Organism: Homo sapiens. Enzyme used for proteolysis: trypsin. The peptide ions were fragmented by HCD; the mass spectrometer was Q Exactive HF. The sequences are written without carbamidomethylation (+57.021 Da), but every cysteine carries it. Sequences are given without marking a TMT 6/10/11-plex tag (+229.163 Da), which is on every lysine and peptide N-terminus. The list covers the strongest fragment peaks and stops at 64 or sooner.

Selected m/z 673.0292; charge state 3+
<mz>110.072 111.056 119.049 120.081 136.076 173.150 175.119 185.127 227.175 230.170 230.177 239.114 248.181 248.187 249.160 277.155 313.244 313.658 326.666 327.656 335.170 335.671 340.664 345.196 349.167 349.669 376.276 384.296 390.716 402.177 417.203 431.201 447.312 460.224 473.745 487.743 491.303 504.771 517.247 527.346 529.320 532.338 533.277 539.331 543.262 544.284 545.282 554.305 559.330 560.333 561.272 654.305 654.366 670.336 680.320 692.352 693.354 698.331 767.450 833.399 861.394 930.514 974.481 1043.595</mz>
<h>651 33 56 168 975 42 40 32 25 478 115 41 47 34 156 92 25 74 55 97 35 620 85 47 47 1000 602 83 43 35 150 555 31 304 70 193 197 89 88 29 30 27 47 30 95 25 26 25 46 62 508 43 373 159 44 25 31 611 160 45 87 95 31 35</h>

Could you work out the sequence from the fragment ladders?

The precursor m/z of 673.0292 at charge 3+ translates to a neutral mass of 2016.066 Da.

Starting from water plus a proton (19.018), the y series reads from the C-terminus:
y1 376.276: +357.258 = K(+229.16)
y2 491.303: +115.027 = D
y3 654.366: +163.063 = Y
y4 767.450: +113.084 = L/I
y5 930.514: +163.064 = Y
y6 1043.595: +113.081 = L/I
From the end of the y ladder to the whole peptide (MH+): 973.48 = an unresolved gap

Start at 1.007 (a proton) and follow the b series from the N-terminus:
b1 345.196: +344.189 = D with the terminal +229.16
b2 460.224: +115.028 = D
b3 561.272: +101.048 = T
b4 698.331: +137.059 = H
b5 861.394: +163.063 = Y
b6 974.481: +113.087 = L/I

Match = DDTHYLLYIYDK, mass (calc.) = 2016.061 Da. The masses do not tell L from I, so that choice is not read from the ladders.

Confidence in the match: very high, 99%
Fragment ions: immonium H at 110.07; immonium Y at 136.08; internal LL at 227.18; intact tag at 230.17; internal TH at 239.11; internal YL-CO at 249.16; internal YL at 277.16; b4-H2O++ at 340.66; b1 at 345.20; b4++ at 349.67; y1 at 376.28; internal THY at 402.18; b5++ at 431.20; b2 at 460.22; b6++ at 487.74; y2 at 491.30; a3 at 533.28; b3-H2O at 543.26; b7++ at 544.28; b3 at 561.27; y3 at 654.37; a4 at 670.34; b4-H2O at 680.32; b4 at 698.33; y4 at 767.45; a5 at 833.40; b5 at 861.39; y5 at 930.51; b6 at 974.48; y6 at 1043.60